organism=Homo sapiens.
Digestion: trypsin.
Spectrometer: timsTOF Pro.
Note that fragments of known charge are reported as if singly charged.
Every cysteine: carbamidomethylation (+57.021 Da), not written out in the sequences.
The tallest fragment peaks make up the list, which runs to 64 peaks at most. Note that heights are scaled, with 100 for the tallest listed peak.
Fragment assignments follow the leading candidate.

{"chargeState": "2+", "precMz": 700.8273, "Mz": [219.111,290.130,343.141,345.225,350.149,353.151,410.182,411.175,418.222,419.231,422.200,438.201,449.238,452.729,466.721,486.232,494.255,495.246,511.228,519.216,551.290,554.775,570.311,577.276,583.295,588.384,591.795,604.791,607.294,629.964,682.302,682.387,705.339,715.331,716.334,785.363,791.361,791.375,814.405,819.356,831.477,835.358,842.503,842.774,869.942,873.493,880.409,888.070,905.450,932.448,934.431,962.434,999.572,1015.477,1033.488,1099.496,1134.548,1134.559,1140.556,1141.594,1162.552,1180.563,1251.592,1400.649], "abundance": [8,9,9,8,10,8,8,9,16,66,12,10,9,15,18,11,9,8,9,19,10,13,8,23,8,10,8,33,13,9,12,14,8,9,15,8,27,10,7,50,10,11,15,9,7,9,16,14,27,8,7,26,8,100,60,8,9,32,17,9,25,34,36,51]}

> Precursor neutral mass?
Computed: 1399.640 Da. Method: (m/z − 1.00728) × 2.

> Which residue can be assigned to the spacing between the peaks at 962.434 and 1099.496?
The residue matching the gap of 137.062 is histidine (H), residue mass 137.059.

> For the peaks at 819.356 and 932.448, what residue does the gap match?
The peaks are 113.092 apart, matching leucine or isoleucine (L/I) with residue mass 113.084.

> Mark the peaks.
{"962.43": "y8", "1099.50": "y9", "682.30": "b6", "819.36": "b7", "410.18": "b7++", "932.45": "b8", "466.72": "b8++", "1033.49": "b9", "1180.56": "b10", "1251.59": "b11", "1015.48": "b9-H2O", "1162.55": "b10-H2O", "791.36": "a7", "1400.65": "prec"}

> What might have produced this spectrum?
  GMLHQDHITFAM, 99%

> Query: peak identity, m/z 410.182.
That peak, m/z 410.182, is b7++: the first 7 residues (GMLHQDH), charge 2+.

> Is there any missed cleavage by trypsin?
Missed cleavages: none.